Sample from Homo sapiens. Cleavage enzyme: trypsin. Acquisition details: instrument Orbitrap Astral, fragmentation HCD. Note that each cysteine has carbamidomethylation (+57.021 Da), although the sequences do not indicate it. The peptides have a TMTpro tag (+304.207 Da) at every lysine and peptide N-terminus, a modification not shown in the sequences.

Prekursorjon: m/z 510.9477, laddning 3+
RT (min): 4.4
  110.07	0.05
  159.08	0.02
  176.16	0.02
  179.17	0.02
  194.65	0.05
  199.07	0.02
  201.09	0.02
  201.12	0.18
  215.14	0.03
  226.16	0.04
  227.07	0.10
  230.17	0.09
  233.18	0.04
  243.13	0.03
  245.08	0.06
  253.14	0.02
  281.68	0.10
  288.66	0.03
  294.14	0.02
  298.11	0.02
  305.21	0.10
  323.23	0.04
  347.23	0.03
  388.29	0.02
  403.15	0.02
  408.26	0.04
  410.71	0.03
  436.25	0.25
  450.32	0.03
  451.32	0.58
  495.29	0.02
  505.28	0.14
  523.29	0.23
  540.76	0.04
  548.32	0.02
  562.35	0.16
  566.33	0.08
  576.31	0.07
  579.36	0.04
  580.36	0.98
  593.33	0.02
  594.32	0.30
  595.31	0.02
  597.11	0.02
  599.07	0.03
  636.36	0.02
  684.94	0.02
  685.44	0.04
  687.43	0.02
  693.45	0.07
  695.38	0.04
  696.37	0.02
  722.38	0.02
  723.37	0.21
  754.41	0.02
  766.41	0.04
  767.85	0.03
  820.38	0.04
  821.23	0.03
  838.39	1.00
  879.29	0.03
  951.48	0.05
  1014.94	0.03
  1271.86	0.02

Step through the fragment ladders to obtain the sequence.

With m/z 510.9477 and charge 3+, the precursor has a neutral mass of 1529.821 Da.

y series, read from the C-terminus, starting from water plus a proton (19.018):
y1 451.32: +432.30 = K(+304.21)
y2 580.36: +129.04 = E
y3 693.45: +113.09 = L/I
Taking the last y ion from MH+ leaves 837.38 = an unassigned stretch

b ladder (N-terminus first), start = proton (1.007):
b1 436.25: +435.24 = M with the terminal +304.21
b2 523.29: +87.04 = S
b3 594.32: +71.03 = A
b4 723.37: +129.05 = E
b5 838.39: +115.02 = D
b6 951.48: +113.09 = L/I
Final b -> MH+ less water: 561.34 = perhaps E + K(+304.21) (order unknown)

The peptide in the match is MSAEDIEK, at 1529.826 Da by calculation. Note that the steps do not separate L from I.

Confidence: very strong
Fragment annotation: 159.08 -> int. SA; 201.09 -> int. AE; 215.14 -> int. IE-CO; 226.16 -> y1++; 227.07 -> int. ED-H2O; 243.13 -> int. IE; 245.08 -> int. ED; 281.68 -> y2-H2O++; 305.21 -> cleaved tag; 347.23 -> y3++; 403.15 -> int. SAED; 408.26 -> a1; 436.25 -> b1; 451.32 -> y1; 495.29 -> a2; 505.28 -> p-NH3+++; 523.29 -> b2; 562.35 -> y2-H2O; 566.33 -> a3; 576.31 -> b3-H2O; 580.36 -> y2; 594.32 -> b3; 693.45 -> y3; 695.38 -> a4; 723.37 -> b4; 820.38 -> b5-H2O; 838.39 -> b5; 951.48 -> b6